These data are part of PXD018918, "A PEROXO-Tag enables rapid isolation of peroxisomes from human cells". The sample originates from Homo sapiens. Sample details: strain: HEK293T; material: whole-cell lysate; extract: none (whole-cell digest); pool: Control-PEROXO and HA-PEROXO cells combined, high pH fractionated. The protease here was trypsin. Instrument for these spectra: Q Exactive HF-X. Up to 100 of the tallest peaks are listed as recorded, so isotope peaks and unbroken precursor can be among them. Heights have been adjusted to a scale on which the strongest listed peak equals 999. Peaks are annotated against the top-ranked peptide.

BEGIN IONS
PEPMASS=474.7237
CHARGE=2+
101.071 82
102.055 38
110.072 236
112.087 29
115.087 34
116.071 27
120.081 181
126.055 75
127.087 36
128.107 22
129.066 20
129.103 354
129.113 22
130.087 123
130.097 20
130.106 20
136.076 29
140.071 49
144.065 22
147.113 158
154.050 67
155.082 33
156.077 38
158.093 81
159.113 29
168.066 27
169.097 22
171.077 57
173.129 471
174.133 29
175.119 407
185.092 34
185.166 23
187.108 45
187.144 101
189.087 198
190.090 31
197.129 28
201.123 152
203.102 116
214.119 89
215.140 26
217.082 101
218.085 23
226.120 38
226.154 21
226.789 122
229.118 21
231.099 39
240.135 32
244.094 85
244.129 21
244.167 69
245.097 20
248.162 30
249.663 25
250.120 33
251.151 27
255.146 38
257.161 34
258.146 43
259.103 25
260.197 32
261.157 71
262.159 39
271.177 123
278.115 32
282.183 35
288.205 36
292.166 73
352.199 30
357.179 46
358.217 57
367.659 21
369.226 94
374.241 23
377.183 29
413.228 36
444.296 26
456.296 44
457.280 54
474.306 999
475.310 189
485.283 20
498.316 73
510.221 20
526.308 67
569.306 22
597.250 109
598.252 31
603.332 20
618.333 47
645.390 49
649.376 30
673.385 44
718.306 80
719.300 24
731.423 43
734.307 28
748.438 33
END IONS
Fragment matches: 175.12 y1 +R, 510.22 y4 +C(mmts)SV, 597.25 y5 +S, 734.31 y6 +H, 367.66 y6++, 215.14 b2 +TL, 352.20 b3 +H, 158.09 y1-NH3, 257.16 y2-NH3, 197.13 b2-H2O, 187.14 a2, 110.07 imm H, 112.09 imm R-NH3, 129.11 imm R, 598.25 y5 isotope
Proposed sequence: TLHSC(mmts)SVR
Est. probability: 0.90
Chemical formula: C37H65N13O12S2
Calculated mass: 947.4317 Da
Mass error: +1.2 ppm
Share of listed intensity explained: 16%
Organism: Homo sapiens
Stretches of unproven order: T1-L2, C5-V7